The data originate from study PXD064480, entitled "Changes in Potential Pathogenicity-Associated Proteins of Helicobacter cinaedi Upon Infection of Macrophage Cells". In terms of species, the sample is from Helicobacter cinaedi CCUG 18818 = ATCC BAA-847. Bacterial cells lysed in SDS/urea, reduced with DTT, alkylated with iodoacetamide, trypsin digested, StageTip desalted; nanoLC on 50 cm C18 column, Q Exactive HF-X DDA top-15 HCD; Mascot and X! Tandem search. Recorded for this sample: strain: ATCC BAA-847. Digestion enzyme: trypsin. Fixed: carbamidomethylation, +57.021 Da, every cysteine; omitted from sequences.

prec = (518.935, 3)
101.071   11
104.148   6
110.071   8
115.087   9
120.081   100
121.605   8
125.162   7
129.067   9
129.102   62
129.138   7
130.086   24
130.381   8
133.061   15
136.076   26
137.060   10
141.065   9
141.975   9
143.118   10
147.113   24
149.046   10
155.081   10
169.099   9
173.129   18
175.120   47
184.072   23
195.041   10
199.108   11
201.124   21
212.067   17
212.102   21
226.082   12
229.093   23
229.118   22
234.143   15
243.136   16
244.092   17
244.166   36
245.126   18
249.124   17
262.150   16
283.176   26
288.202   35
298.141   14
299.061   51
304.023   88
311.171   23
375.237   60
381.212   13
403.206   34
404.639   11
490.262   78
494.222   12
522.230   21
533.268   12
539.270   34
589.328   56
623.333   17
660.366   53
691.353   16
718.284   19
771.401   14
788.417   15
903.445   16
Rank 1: NNPGGVLDQAVDLSR - 0.99
Modified residues: none; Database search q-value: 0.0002; Observed mass: 1553.783 Da; Order not fixed by the main ion series: P3-L7
Peak identities:
m/z 101.071: imm. Q
m/z 175.120: y1
m/z 212.067: b2-NH3
m/z 212.102: internal-PGG
m/z 229.093: b2
m/z 245.126: y2-NH3
m/z 262.150: y2
m/z 311.171: internal-PGGV
m/z 375.237: y3
m/z 490.262: y4
m/z 522.230: b6-NH3
m/z 589.328: y5
m/z 660.366: y6
m/z 771.401: y7-NH3
m/z 788.417: y7
m/z 903.445: y8